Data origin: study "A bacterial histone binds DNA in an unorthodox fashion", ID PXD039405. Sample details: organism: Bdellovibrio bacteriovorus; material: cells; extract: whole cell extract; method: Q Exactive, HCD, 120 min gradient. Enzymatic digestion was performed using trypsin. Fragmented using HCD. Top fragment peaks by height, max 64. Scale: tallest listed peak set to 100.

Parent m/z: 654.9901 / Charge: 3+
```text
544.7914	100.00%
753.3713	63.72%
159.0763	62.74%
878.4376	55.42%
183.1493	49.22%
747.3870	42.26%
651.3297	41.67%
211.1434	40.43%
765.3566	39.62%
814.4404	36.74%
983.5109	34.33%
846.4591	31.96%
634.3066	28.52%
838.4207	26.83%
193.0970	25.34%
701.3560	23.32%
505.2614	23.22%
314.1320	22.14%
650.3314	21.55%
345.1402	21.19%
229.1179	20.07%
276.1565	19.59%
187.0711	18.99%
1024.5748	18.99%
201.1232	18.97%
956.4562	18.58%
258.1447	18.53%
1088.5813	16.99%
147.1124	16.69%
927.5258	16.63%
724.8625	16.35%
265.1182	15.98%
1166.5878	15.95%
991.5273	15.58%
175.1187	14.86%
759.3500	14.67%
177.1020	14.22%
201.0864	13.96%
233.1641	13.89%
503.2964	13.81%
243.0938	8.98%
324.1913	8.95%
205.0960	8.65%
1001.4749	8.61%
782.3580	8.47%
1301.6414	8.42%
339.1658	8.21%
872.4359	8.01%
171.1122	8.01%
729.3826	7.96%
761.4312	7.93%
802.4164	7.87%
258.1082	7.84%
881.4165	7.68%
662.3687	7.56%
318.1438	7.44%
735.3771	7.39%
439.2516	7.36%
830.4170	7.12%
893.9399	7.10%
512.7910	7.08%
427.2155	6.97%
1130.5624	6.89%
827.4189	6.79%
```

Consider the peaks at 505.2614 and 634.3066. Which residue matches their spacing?
Here the gap is 129.0452, a match for glutamate (E) with its residue mass of 129.0426.

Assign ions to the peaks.
147.1124 = y1 +K, 276.1565 = y2 +E, 505.2614 = y4 +TQ, 634.3066 = y5 +E, 747.3870 = y6 +I, 846.4591 = y7 +V, 983.5109 = y8 +H, 1130.5624 = y9 +F, 1301.6414 = y11 +GN, 651.3297 = y11++, 724.8625 = y12++ +F, 753.3713 = y13++ +G, 838.4207 = y15++ +GL, 159.0763 = b2 +SA, 345.1402 = b4 +EG, 258.1447 = y2-H2O, 729.3826 = y6-H2O, 893.9399 = y16-H2O++, 258.1082 = internal AEG

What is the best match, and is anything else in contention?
{"SAEGLGFGNFHVIETQEK": "near certain, 99%"}
Apparently also in the isolation window: GYPLLDM[Oxidation]SAGLR, charge 2, m/z 654.83; its peaks: 175.1187 = y1, 318.1438 = b3, 503.2964 = y5, 650.3314 = y6, 765.3566 = y7, 878.4376 = y8, 991.5273 = y9, 1088.5813 = y10